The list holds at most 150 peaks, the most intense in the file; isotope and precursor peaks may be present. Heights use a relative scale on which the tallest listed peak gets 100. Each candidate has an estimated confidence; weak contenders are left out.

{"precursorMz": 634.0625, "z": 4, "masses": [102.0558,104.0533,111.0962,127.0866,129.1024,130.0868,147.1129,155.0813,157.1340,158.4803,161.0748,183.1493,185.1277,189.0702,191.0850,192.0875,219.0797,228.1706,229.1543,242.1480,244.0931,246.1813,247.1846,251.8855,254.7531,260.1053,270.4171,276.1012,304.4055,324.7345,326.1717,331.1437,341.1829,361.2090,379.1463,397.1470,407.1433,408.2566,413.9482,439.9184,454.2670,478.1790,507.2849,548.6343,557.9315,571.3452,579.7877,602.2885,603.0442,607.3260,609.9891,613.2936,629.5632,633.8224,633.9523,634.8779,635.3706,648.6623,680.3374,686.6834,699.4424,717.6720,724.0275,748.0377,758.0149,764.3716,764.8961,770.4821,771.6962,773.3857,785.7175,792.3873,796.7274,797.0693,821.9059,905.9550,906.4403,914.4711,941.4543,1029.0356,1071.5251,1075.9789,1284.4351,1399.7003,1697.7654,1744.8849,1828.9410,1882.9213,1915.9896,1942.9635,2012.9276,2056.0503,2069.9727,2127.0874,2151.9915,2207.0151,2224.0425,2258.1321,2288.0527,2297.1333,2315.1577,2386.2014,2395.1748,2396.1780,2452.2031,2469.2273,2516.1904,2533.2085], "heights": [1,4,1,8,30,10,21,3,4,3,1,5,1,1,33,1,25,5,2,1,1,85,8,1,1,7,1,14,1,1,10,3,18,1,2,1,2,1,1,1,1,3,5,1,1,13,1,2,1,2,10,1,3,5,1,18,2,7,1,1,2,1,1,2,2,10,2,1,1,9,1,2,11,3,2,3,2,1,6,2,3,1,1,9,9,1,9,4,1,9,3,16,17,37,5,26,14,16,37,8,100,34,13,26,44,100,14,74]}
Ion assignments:
y1: 147.1129
y2: 246.1813
y3: 361.2090
y5: 571.3452
y6: 699.4424
y7: 770.4821
y9++: 507.2849
y11++: 607.3260
y13: 1399.7003
y17++: 914.4711
y17+++: 609.9891
y18: 1942.9635
y19: 2056.0503
y20: 2127.0874
y21: 2258.1321
y22: 2315.1577
y23: 2386.2014
b2: 219.0797
b3: 276.1012
b4: 407.1433
b5: 478.1790
b22: 2288.0527
y1-H2O: 129.1024
y1-NH3: 130.0868
y2-H2O: 228.1706
y2-NH3: 229.1543
y17-NH3++: 905.9550
y22-H2O: 2297.1333
b2-CH4SO: 155.0813
b22-CH4SO: 2224.0425
a2: 191.0850
a4: 379.1463
p-H2O++++: 629.5632
int(AI-CO): 157.1340
int(GM-CO): 161.0748
int(AI): 185.1277
int(GM): 189.0702
int(EN): 244.0931
int(AGM): 260.1053
int(PID): 326.1717
int(AGMA): 331.1437
int(KPID): 454.2670
imm(E): 102.0558
imm(M): 104.0533
a2 M+1: 192.0875
y2 M+1: 247.1846
Suggested sequence: M[Oxidation]AGMAIDGKDKGEAENEAKPIDVK - 0.98
Modifications: oxidation on M1; Formula: C105H177N29O39S2; Monoisotopic mass: 2532.2200 Da; Bonds covered: 16 of 23; From protein: NADH-quinone oxidoreductase subunit I (nuoI, P0AFD8); Residues the ladder does not order: G8-K11, G12-E13, A14-E15, N16-E17, P20-I21

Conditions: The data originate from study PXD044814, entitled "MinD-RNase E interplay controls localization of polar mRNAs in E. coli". The biological material was derived from Escherichia coli. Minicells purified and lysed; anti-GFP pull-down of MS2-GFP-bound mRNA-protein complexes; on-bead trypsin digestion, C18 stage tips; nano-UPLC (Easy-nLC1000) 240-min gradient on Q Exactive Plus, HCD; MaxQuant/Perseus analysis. Sample conditions: strain: chi1488 (minicell-producing); material: minicells (cell poles); extract: anti-GFP pull-down of MS2-GFP-bound RNA, on-bead tryptic digest. For digestion, trypsin was used. Spectra from Q Exactive Plus. Fragments with a clear isotope pattern were recalculated as singly charged ions.